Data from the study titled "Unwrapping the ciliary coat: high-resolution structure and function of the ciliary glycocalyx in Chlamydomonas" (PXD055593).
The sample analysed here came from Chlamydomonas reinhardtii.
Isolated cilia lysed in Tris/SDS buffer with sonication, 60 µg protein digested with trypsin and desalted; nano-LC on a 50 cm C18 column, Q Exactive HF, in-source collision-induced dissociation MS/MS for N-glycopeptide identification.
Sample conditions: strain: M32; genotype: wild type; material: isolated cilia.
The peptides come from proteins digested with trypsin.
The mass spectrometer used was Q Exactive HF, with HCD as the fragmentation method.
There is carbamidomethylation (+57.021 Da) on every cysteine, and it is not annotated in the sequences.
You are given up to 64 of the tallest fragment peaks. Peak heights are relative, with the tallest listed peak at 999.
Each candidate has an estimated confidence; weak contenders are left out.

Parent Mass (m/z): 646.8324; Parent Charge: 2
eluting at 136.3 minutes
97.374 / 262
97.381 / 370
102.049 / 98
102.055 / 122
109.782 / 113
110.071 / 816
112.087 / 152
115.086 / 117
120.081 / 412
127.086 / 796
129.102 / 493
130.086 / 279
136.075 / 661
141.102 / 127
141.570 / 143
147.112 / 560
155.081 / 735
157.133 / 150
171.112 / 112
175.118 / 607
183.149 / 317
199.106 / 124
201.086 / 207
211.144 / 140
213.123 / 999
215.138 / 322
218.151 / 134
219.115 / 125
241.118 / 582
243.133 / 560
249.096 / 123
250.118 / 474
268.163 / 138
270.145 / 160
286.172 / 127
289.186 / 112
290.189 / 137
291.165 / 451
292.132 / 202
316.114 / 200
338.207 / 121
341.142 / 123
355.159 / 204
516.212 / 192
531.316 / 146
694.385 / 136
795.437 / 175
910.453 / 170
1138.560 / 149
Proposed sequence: GPLDDTYATAIR, 0.99
Calculated mass: 1291.6408 Da
Bonds covered: 7 of 11
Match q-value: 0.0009
Protein's organism: Chlamydomonas reinhardtii
Peptide ends: one end was not made by the enzyme
Order not shown by the fragments: G1-P2, A8-I11
What each peak is:
imm. R-NH3: 112.09
a2: 127.09
imm. Y: 136.08
b2: 155.08
y1: 175.12
b3: 268.16
internal TAI: 286.17
y5: 531.32
y6: 694.39
y7: 795.44
y8: 910.45
y10: 1138.56